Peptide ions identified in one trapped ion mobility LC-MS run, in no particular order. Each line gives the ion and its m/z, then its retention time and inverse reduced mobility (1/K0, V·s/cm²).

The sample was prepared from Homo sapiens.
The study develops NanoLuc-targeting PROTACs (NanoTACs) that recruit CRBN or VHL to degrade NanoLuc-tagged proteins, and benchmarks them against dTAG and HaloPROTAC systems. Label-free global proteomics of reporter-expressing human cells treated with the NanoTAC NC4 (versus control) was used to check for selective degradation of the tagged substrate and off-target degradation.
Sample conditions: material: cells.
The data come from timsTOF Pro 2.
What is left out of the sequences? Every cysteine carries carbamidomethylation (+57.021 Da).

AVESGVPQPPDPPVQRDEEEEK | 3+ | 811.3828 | 58.4 min | 0.919
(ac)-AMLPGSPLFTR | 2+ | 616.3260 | 40.1 min | 0.920
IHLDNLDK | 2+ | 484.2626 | 41.4 min | 0.804
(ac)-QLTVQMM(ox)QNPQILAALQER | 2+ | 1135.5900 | 110.9 min | 1.239
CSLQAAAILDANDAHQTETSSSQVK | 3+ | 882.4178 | 67.9 min | 0.989
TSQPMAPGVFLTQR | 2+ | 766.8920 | 76.3 min | 1.009
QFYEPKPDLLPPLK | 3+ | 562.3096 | 85.2 min | 0.847
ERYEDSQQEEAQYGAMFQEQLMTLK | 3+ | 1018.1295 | 97.3 min | 1.009
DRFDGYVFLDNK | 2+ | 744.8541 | 78.9 min | 0.988
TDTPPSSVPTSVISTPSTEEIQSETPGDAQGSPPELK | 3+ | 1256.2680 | 90.6 min | 1.137
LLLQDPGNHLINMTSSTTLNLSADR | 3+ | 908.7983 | 96.2 min | 0.992
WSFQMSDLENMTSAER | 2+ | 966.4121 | 98.8 min | 1.124
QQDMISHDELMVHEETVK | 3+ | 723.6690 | 62.9 min | 0.930
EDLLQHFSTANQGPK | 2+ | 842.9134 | 65.8 min | 1.026
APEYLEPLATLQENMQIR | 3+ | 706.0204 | 105.7 min | 0.947
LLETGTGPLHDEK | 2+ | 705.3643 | 47.3 min | 1.015
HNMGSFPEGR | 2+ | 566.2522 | 36.5 min | 0.849